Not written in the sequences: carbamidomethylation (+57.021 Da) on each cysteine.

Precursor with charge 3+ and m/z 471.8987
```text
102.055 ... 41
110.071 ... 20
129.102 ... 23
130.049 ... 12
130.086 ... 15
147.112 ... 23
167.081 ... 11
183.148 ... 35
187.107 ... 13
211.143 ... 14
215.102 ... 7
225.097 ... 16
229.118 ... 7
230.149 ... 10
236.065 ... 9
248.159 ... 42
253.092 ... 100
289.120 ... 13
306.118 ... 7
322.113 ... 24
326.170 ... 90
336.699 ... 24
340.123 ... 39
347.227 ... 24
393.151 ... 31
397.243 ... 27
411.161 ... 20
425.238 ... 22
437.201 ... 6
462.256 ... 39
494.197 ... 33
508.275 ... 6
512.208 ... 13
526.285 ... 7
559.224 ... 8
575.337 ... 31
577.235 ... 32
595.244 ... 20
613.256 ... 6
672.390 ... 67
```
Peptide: DHSATTEPLDVTK, 99%
Modifications: none | Calculated monoisotopic mass: 1412.6783 Da | Residues the ladder does not order: D1-H2
Fragment ions:
m/z 147.112: y1 +K
m/z 248.159: y2 +T
m/z 347.227: y3 +V
m/z 462.256: y4 +D
m/z 575.337: y5 +L
m/z 672.390: y6 +P
m/z 336.699: y6^2+
m/z 253.092: b2 +DH
m/z 340.123: b3 +S
m/z 411.161: b4 +A
m/z 512.208: b5 +T
m/z 613.256: b6 +T
m/z 129.102: y1-H2O
m/z 130.086: y1-NH3
m/z 230.149: y2-H2O
m/z 322.113: b3-H2O
m/z 393.151: b4-H2O
m/z 494.197: b5-H2O
m/z 595.244: b6-H2O
m/z 225.097: a2
m/z 183.148: PL-CO internal
m/z 187.107: DV-CO internal
m/z 211.143: PL internal
m/z 215.102: DV internal
m/z 229.118: LD internal
m/z 326.170: PLD internal
m/z 425.238: PLDV internal
m/z 526.285: PLDVT internal
m/z 102.055: imm. E
m/z 110.071: imm. H

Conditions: Fragmentation | HCD. The peptides are synthetic standards.